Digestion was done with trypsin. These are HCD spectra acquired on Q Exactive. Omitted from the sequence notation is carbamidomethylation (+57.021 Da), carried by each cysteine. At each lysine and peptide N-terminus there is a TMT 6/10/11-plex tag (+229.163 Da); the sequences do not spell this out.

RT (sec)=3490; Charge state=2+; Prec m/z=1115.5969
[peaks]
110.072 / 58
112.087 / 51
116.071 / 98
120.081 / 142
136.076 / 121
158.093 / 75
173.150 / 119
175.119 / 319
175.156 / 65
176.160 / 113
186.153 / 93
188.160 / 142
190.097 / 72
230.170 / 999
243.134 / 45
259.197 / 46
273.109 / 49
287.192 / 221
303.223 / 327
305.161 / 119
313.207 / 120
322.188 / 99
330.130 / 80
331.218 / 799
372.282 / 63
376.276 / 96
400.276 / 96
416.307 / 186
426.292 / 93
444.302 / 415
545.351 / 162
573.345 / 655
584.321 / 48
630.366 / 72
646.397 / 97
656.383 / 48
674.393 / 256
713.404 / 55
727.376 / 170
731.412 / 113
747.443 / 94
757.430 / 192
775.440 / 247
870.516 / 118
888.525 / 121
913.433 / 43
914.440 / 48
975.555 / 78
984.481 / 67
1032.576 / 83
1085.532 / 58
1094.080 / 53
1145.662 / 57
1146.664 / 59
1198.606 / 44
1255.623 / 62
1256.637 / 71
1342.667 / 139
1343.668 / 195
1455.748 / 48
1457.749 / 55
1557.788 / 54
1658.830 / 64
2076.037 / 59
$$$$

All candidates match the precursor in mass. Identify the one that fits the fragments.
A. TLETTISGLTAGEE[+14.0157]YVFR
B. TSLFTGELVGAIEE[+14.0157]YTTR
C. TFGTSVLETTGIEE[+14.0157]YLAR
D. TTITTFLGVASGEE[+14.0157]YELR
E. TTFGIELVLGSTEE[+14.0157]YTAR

A = TLETTISGLTAGEE[+14.0157]YVFR. b and y ions with a match: 20 for A, 2 for B, 2 for C, 5 for D and 2 for E.

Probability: 85%
Assignments: immonium R-NH3 112.087 | immonium F 120.081 | immonium Y 136.076 | y1-NH3 158.093 | y1 175.119 | tag ion 230.170 | internal LE 243.134 | internal EE[+14.0157] 273.109 | a1 303.223 | y2-NH3 305.161 | y2 322.188 | internal GEE[+14.0157] 330.130 | b1 331.218 | a2 416.307 | b2-H2O 426.292 | b2 444.302 | a3 545.351 | b3 573.345 | y4 584.321 | a4 646.397 | b4-H2O 656.383 | b4 674.393 | y5 727.376 | a5 747.443 | b5-H2O 757.430 | b5 775.440 | b6-H2O 870.516 | b6 888.525 | y7 913.433 | y7 isotope 914.440 | b7 975.555 | y8 984.481 | b8 1032.576 | y9 1085.532 | b9 1145.662 | b9 isotope 1146.664 | y10 1198.606 | y11 1255.623 | y11 isotope 1256.637 | y12 1342.667 | y12 isotope 1343.668 | y13 1455.748